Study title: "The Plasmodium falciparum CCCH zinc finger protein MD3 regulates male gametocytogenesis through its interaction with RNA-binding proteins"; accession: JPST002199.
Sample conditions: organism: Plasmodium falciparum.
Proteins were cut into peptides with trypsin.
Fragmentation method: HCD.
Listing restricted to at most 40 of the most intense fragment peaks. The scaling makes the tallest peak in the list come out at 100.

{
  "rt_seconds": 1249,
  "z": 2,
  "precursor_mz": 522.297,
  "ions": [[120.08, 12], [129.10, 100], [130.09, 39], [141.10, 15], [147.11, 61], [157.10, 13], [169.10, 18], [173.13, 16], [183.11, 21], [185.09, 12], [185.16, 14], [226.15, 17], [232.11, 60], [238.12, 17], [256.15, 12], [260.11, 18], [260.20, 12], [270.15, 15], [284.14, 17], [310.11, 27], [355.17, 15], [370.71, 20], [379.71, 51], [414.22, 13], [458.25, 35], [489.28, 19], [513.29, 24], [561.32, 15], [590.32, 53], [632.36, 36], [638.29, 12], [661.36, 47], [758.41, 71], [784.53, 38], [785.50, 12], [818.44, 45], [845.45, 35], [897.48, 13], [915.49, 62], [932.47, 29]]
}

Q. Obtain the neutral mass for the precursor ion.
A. Mass (neutral) 1042.579 Da, computed as (m/z − 1.00728) × 2.

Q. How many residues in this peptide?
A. Length: 9 residues.

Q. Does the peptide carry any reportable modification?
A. Modifications to report: none.

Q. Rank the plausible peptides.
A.
  KPWAAETIK	99%

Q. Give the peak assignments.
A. y1-H2O+ = 129.10; y1-NH3+ = 130.09; y1+ = 147.11; b2+ = 226.15; y2+ = 260.20; int. PWA = 355.17; y8++ = 458.25; precursor-H2O++ = 513.29; y5+ = 561.32; y6+ = 632.36; y7+ = 818.44; b8+ = 897.48; y8+ = 915.49
Further peaks fit a co-eluting peptide: LSSPATLNSR [z=2] - y4+ = 489.28; y5+ = 590.32; y6+ = 661.36; y7+ = 758.41; y8+ = 845.45; y9+ = 932.47